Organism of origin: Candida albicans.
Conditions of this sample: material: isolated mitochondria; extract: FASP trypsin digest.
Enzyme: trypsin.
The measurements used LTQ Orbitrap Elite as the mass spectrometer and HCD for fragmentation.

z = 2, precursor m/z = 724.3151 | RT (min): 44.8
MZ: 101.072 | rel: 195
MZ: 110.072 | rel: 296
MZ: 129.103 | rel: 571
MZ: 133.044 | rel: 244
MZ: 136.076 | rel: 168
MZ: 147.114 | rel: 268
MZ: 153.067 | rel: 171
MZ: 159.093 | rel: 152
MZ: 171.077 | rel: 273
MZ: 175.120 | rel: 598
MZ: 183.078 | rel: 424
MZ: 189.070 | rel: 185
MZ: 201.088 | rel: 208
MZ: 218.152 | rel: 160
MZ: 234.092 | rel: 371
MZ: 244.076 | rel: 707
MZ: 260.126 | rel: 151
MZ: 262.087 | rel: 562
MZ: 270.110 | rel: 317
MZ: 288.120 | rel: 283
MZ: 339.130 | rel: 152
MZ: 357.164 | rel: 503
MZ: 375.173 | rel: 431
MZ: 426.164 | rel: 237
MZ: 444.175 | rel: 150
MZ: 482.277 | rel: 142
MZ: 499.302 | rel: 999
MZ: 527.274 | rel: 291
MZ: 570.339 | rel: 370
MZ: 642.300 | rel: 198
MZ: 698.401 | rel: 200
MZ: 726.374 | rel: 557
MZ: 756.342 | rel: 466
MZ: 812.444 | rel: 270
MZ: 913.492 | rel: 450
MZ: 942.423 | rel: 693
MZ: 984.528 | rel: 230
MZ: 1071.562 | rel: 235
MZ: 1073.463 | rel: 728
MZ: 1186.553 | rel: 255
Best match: C[+57.0215]TIMWNDQSHR
Probability correct: 0.99
Next best: nothing close
Theoretical neutral mass: 1446.6133 Da | Share of listed intensity explained: 48% | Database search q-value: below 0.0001 | Source protein: Ribosome quality control complex subunit 1 (CAALFM_C207610CA, A0A1D8PHX5) | Position in protein: 562-572 | Protein's organism: Candida albicans
Fragment annotation: 101.07 is Imm-Q, 110.07 is Imm-H, 133.04 is a1, 159.09 is Imm-W, 175.12 is y1, 234.09 is a2, 244.08 is b2-H2O, 262.09 is b2, 357.16 is b3-H2O, 375.17 is b3, 527.27 is y4, 642.30 is y5, 756.34 is y6, 942.42 is y7, 1073.46 is y8, 1186.55 is y9